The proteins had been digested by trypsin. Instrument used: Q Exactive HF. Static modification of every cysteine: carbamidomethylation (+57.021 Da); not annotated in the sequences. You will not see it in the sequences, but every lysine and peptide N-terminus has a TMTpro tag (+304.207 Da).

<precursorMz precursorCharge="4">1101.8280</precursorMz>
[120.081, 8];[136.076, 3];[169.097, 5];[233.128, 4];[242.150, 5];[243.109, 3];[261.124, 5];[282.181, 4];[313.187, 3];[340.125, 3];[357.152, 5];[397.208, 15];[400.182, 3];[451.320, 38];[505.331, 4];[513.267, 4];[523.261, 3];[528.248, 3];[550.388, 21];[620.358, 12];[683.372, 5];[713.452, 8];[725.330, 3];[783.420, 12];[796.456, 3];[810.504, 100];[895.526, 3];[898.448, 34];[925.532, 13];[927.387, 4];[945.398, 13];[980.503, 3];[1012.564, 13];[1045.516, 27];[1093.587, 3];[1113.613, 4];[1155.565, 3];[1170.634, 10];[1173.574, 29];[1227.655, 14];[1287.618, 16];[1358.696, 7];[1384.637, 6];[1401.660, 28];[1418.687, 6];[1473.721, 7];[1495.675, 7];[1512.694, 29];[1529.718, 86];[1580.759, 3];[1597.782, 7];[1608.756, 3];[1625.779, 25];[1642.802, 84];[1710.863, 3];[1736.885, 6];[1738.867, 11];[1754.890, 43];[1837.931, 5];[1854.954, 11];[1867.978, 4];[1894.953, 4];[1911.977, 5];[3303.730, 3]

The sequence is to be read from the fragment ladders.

Precursor: m/z 1101.8280; charge: 4+; neutral mass: 4403.283 Da.

Stepping through the y ions from the C-terminus, beginning from water plus a proton (19.018):
y1 451.320: +432.302 = K(+304.21)
y2 550.388: +99.068 = V
y3 713.452: +163.064 = Y
y4 810.504: +97.052 = P
y5 925.532: +115.028 = D
y6 1012.564: +87.032 = S
y7 1113.613: +101.049 = T
y8 1170.634: +57.021 = G
y9 1227.655: +57.021 = G
y10 1358.696: +131.041 = M
y11 1473.721: +115.025 = D
y? 1754.890: +281.169 = residues not identified by this step
y? 1867.978: +113.088 = L/I
Remaining mass between the last y ion and MH+: 2536.31 = residues not identified by this step

Take a proton (1.007) as the start and read the b series from the N-terminus:
b2 505.331: +504.324 = perhaps L/I + S, or T + V, after taking off the terminal +304.21 (order unknown)
b3 620.358: +115.027 = D
b4 783.420: +163.062 = Y
b5 898.448: +115.028 = D
b6 1045.516: +147.068 = F
b7 1173.574: +128.058 = Q
b8 1287.618: +114.044 = N
b9 1401.660: +114.042 = N
b10 1529.718: +128.058 = Q
b11 1642.802: +113.084 = L/I
b13 1854.954: +212.152 = perhaps L/I + V (order unknown)
b14 1911.977: +57.023 = G

b 1911.977 plus y 1867.978 differs from the neutral mass plus two protons by 625.34 = residues not identified by this step

That gives {504.324}DYDFQNNQL{212.152}G{625.34}L{281.169}DMGGTSDPYVK; these steps do not settle the rest. Mass does not tell L from I, so L stands for either.

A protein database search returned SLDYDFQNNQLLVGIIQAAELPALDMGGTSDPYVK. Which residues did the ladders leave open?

504.324 = [+304.2071]-SL (calculated 504.323)
212.152 = LV (calculated 212.152)
625.34 = IIQAAE (calculated 625.344)
281.169 = PAL (calculated 281.174)
Total: 4403.286 Da calculated, 4403.283 Da from the precursor.

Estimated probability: 99%
Fragment ions: y1+ +K at 451.320, y2+ +V at 550.388, y3+ +Y at 713.452, y4+ +P at 810.504, y5+ +D at 925.532, y6+ +S at 1012.564, y7+ +T at 1113.613, y8+ +G at 1170.634, y9+ +G at 1227.655, y10+ +M at 1358.696, y11+ +D at 1473.721, y14+ +PAL at 1754.890, y15+ +L at 1867.978, b2+ +SL at 505.331, b3+ +D at 620.358, b4+ +Y at 783.420, b5+ +D at 898.448, b6+ +F at 1045.516, b7+ +Q at 1173.574, b8+ +N at 1287.618, b9+ +N at 1401.660, b10+ +Q at 1529.718, b11+ +L at 1642.802, b13+ +LV at 1854.954, b14+ +G at 1911.977, y14-H2O+ at 1736.885, b7-H2O+ at 1155.565, b9-NH3+ at 1384.637, b10-NH3+ at 1512.694, b11-NH3+ at 1625.779, b12-NH3+ at 1738.867, b13-NH3+ at 1837.931, b14-NH3+ at 1894.953, int(PA) at 169.097, int(PY-CO) at 233.128, int(QL) at 242.150, int(QN) at 243.109, int(PY) at 261.124, int(LPA) at 282.181, int(IQA) at 313.187, int(QNN) at 357.152, int(PALD) at 397.208, int(QAAE) at 400.182, int(PALDM) at 528.248, Imm-F at 120.081, Imm-Y at 136.076